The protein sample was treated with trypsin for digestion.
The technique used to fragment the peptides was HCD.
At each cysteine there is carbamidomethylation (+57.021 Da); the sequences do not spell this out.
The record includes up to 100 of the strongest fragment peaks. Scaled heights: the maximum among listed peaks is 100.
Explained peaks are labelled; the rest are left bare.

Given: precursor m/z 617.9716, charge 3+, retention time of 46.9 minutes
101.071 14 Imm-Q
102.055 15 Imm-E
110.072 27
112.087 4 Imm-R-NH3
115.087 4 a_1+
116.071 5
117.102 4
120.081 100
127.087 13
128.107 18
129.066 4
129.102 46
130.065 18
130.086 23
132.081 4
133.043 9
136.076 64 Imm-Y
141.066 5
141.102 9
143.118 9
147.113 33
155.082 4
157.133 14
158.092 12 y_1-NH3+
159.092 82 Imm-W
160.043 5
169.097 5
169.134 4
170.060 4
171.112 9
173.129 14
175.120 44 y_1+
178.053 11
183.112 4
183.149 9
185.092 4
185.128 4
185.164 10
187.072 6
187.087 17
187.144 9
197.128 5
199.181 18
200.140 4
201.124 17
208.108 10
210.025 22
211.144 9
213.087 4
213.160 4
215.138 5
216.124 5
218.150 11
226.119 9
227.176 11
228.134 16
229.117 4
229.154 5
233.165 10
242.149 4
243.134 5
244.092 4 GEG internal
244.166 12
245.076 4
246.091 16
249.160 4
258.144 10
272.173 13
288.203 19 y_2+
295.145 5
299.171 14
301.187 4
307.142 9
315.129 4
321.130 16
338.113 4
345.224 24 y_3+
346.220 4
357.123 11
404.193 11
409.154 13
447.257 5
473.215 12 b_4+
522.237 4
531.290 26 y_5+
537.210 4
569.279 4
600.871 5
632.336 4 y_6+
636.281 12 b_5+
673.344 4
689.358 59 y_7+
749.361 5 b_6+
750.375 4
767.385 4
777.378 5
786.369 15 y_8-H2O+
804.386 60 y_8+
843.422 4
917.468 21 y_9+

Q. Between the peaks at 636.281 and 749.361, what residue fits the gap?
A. Here the gap is 113.080, a match for leucine or isoleucine (L/I) with its residue mass of 113.084.

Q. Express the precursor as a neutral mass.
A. Taking the proton mass 1.00728 off the m/z and then multiplying by 3 gives 1850.893 Da.

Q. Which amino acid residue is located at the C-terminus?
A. R, that is, arginine.

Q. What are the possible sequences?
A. (carb)-VQAMYIWIDGTGEGLR
Certainty: 0.99
Other possibilities: none found

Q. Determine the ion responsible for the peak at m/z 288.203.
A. The ion y_2+ accounts for m/z 288.203: the last 2 residues (LR), charge 1+.

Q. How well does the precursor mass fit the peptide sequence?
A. Expected m/z 617.9734; deviation -3.0 ppm.

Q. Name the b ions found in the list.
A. b4, b5 and b6.